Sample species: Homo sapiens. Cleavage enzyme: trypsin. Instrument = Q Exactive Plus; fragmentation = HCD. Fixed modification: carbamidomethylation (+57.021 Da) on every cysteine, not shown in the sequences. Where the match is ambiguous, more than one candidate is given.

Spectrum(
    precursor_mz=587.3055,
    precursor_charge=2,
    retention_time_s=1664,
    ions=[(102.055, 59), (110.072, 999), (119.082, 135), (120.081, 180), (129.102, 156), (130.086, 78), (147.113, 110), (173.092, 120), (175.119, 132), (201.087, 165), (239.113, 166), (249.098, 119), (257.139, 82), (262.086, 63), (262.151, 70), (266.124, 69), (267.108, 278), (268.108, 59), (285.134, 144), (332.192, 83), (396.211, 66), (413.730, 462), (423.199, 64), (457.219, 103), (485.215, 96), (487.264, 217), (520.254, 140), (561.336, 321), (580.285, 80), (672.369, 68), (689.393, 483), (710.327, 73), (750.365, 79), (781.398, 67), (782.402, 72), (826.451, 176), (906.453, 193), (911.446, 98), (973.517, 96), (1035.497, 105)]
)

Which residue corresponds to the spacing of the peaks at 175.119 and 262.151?
That is a gap of 87.032, so it matches serine (S) (residue mass 87.032).

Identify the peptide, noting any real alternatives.
AEFHQSVISR
Probability: 99%

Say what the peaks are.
{"imm. H": 110.07, "y6": 689.39, "y7++": 413.73, "y5": 561.34, "y8++": 487.26, "imm. F": 120.08, "y7": 826.45, "b2": 201.09, "internal FH": 285.13, "y1": 175.12, "a2": 173.09, "a4": 457.22, "b4": 485.22, "y8": 973.52, "internal FH-CO": 257.14, "y2": 262.15, "internal HQ": 266.12, "y6-NH3": 672.37, "imm. E": 102.06}

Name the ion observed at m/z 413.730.
The peak at m/z 413.730 belongs to y7++, i.e. the last 7 residues (HQSVISR), charge 2+.

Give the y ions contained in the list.
y1, y2, y5, y6, y7 and y8.

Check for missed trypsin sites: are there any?
None present.

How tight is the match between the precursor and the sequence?
Compared with the calculated m/z (587.3042), the error amounts to +2.2 ppm.